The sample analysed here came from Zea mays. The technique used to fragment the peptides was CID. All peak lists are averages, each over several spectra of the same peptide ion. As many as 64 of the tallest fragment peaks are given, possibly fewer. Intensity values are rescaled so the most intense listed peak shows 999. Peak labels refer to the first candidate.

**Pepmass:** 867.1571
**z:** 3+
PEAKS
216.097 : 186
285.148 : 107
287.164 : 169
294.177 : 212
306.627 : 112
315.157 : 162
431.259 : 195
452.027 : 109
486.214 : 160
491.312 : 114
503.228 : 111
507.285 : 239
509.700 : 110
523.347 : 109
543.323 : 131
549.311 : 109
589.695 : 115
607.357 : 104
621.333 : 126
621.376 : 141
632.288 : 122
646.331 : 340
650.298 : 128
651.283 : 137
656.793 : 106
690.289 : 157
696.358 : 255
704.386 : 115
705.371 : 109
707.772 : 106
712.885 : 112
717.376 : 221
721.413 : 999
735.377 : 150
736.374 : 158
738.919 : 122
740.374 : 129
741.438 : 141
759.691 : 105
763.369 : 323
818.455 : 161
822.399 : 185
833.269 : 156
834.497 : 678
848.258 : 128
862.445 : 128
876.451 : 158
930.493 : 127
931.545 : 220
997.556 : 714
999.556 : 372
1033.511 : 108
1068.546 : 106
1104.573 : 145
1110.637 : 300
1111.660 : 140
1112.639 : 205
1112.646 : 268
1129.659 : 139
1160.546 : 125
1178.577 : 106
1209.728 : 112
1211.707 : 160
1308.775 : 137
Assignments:
294.177,y2
507.285,y4
721.413,y6
834.497,y7
997.556,y8
1110.637,y9
1308.775,y11
216.097,b3
763.369,b8
876.451,b9
1178.577,b13
704.386,y6-NH3
818.455,y15-NH3^2
735.377,a8
431.259,GFLL internal
Proposed sequence: SGAVMGFLLASSGLVVLYITINVFK
Confidence: 99%
Formula: C123H199N27O32S | Theoretical neutral mass: 2598.4495 Da | Backbone bonds with an ion: 11 of 24 | Residues whose order the peaks leave open: S1-A3, V4-L8, A10-G13, T20-I21, N22-V23, F24-K25